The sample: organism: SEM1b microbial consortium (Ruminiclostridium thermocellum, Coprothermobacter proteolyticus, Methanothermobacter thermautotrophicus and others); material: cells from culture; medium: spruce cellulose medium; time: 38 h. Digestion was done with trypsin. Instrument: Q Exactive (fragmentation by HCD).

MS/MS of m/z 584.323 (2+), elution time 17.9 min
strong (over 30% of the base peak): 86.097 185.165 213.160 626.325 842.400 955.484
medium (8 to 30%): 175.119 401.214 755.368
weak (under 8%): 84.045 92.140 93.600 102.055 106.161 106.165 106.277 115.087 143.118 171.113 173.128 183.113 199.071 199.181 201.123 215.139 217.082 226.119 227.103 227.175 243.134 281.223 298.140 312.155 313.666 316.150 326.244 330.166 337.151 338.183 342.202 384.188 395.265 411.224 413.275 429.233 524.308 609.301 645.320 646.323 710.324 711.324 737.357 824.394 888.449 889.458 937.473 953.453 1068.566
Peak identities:
* 175.119 = y1
* 401.214 = y3
* 626.325 = y5
* 313.666 = y5++
* 755.368 = y6
* 842.400 = y7
* 955.484 = y8
* 1068.566 = y9
* 213.160 = b2
* 326.244 = b3
* 413.275 = b4
* 384.188 = y3-NH3
* 609.301 = y5-NH3
* 737.357 = y6-H2O
* 824.394 = y7-H2O
* 937.473 = y8-H2O
* 395.265 = b4-H2O
* 524.308 = b5-H2O
* 185.165 = a2
* 173.128 = LS-CO internal
* 183.113 = LS-H2O internal
* 199.071 = SE-H2O internal
* 199.181 = IL-CO internal
* 201.123 = LS internal
* 217.082 = SE internal
* 226.119 = PQ internal
* 227.103 = EP internal
* 227.175 = IL internal
* 312.155 = LSE-H2O internal
* 330.166 = LSE internal
* 84.045 = immonium E-H2O
* 86.097 = immonium L/I
* 102.055 = immonium E
Suggested sequence: VILSEPQPER, near certain
Modified residues: none; Formula: C51H86N14O17; Theoretical neutral mass: 1166.6295 Da; Intensity explained: 92%; Backbone bonds with an ion: 7 of 9; Protein match: L-threonine 3-dehydrogenase Tdh (tdh, L7VMY8); Position in protein: 243-252; Protein's organism: Thermoclostridium stercorarium; Order not fixed by the main ion series: P6-Q7, P8-E9